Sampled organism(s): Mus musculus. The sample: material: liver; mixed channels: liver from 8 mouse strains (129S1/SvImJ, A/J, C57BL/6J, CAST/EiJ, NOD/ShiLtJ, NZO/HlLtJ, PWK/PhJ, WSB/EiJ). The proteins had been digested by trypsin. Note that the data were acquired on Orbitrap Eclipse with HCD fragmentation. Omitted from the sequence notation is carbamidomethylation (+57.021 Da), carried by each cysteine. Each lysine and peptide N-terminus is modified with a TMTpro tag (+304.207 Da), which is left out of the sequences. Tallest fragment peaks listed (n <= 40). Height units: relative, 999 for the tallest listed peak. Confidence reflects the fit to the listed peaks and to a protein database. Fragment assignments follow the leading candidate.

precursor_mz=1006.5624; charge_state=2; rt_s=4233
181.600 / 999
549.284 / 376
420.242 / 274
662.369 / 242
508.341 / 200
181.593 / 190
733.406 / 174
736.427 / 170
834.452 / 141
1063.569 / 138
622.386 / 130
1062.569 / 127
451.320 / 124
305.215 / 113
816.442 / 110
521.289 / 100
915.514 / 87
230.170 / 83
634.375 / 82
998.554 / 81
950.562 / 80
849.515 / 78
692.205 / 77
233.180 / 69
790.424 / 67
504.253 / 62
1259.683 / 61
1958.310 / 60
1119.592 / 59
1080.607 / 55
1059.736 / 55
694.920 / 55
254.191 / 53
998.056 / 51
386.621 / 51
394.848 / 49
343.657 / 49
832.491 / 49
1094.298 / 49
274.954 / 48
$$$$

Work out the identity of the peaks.
y1 +K	451.320
y2 +G	508.341
y3 +N	622.386
y4 +N	736.427
y5 +I	849.515
y6 +T	950.562
b1 +D	420.242
b2 +E	549.284
b3 +I	662.369
b4 +A	733.406
b5 +T	834.452
b7 +VE	1062.569
y5-NH3	832.491
b5-H2O	816.442
b6-H2O	915.514
a2	521.289
a3	634.375
prec-NH3^2	998.056
tag ion	305.215
prec-NH3^2 13C	998.554
b7 13C	1063.569

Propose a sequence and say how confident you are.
{"DEIATVETINNGK": 0.99}

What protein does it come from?
4-trimethylaminobutyraldehyde dehydrogenase (Aldh9a1, Q9JLJ2), residues 89 to 101.

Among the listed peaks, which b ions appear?
b1, b2, b3, b4, b5 and b7.